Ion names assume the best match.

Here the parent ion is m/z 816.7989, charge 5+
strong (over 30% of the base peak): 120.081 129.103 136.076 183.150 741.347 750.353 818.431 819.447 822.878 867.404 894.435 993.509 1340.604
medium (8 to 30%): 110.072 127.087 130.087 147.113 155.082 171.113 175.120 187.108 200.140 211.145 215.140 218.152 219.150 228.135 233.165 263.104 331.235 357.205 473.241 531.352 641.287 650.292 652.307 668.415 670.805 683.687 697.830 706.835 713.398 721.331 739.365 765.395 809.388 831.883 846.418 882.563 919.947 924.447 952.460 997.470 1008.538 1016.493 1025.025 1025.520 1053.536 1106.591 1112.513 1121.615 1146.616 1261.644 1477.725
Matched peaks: imm(H) = 110.072, imm(F) = 120.081, internal GP-CO = 127.087, y1-H2O = 129.103, y1-NH3 = 130.087, imm(Y) = 136.076, y1 = 147.113, internal GP = 155.082, internal LG = 171.113, internal PL-CO = 183.150, internal VS = 187.108, y2-H2O = 200.140, internal PL = 211.145, y2 = 218.152, a2 = 219.150, internal FD = 263.104, y3 = 331.235, internal PLFD = 473.241, y5 = 531.352, b11-H2O^2+ = 641.287, b11^2+ = 650.292, y6 = 668.415, y18^3+ = 683.687, b12-H2O^2+ = 697.830, b12^2+ = 706.835, y13^2+ = 739.365, b13-H2O^2+ = 741.347, b13^2+ = 750.353, b14-H2O^2+ = 822.878, b14^2+ = 831.883, b7 = 846.418, b15^2+ = 867.404, y16^2+ = 919.947, b17^2+ = 952.460, b19^2+ = 1016.493, y18^2+ = 1025.025, y18^2+ M+1 = 1025.520, y19^2+ = 1053.536, y10 = 1146.616, y11 = 1261.644, y13 = 1477.725
Putative peptide: VFYHLGEHNDSLSYALGAGPLFDVSEDTDYVHTVLAK
Match confidence: 99%
Molecular formula: C186H271N45O59
Calculated mass: 4078.9589 Da
Mass error: -0.2 ppm
Matched intensity: 67%
Neutral mass: 4078.958 Da

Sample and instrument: The proteins were cleaved with trypsin. Fragmentation mode: HCD.